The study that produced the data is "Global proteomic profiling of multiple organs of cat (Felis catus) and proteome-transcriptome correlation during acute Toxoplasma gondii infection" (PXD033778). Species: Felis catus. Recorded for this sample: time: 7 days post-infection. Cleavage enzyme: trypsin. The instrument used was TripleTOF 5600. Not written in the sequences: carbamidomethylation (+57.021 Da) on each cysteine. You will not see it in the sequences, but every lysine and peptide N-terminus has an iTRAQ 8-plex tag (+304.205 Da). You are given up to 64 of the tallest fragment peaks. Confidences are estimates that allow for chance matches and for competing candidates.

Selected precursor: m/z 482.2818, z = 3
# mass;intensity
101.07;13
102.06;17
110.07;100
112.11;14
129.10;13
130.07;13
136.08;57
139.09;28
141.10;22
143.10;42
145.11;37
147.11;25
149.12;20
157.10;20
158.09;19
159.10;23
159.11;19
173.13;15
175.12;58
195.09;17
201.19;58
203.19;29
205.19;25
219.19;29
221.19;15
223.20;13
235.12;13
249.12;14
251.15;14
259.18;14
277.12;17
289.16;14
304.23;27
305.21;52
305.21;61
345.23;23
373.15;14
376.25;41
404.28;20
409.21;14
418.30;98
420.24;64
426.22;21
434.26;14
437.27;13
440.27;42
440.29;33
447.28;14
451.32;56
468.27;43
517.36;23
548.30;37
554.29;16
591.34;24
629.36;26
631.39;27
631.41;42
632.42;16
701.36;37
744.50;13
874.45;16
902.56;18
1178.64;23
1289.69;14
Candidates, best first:
1) LVNLFQHGGR - 99%
Mods: only the fixed ones
Share of listed intensity explained: 25%
Bonds covered: 8 of 9
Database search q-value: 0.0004
Source protein: BCL3 transcription coactivator (BCL3, A0ABI7Y954)
Location: 154-163
Residues whose order the peaks leave open: none
Peaks accounted for:
y1 175.12
y3 289.16
y4 426.22
y5 554.29
y6 701.36
b1 418.30
b2 517.36
b3 631.41
b4 744.50
y1-NH3 158.09
Imm-Q 101.07
Imm-H 110.07